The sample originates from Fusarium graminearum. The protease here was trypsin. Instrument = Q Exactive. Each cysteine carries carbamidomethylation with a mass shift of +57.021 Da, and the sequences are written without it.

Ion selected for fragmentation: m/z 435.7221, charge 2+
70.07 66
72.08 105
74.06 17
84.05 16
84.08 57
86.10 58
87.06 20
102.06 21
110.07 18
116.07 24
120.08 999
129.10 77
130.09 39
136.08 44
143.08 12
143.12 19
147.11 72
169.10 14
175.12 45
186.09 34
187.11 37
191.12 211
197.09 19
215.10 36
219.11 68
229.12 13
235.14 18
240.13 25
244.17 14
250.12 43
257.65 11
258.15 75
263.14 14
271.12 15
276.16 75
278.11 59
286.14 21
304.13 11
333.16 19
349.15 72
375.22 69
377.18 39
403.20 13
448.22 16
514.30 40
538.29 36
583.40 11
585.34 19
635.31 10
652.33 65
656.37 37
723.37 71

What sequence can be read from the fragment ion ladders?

Converting the precursor at m/z 435.7221 (2+) to neutral mass gives 869.430 Da.

y-ion ladder, read starting at the C-terminus, from H2O plus a proton (19.018):
y1 147.11: +128.09 = K
y2 276.16: +129.05 = E
y3 375.22: +99.06 = V
y4 538.29: +163.07 = Y
y5 652.33: +114.04 = N
y6 723.37: +71.04 = A
MH+ exceeds the last y ion by 147.07, corresponding to F

b ladder from the N-terminus, baseline proton = 1.007:
b2 219.11: +218.10 = a gap that may be A + F (this step gives no order)
b3 333.16: +114.05 = N

Record: peptide FANYVEK, matched; mass 869.428 Da, calculated.

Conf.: 99%
Peak assignments:
- 147.11: y1
- 276.16: y2
- 375.22: y3
- 538.29: y4
- 652.33: y5
- 723.37: y6
- 219.11: b2
- 333.16: b3
- 129.10: y1-H2O
- 130.09: y1-NH3
- 258.15: y2-H2O
- 635.31: y5-NH3
- 191.12: a2
- 186.09: int. AN
- 229.12: int. VE
- 235.14: int. YV-CO
- 250.12: int. NY-CO
- 263.14: int. YV
- 278.11: int. NY
- 349.15: int. ANY
- 377.18: int. NYV
- 448.22: int. ANYV
- 72.08: imm. V
- 84.05: imm. E-H2O
- 84.08: imm. K-NH3
- 87.06: imm. N
- 102.06: imm. E
- 120.08: imm. F
- 136.08: imm. Y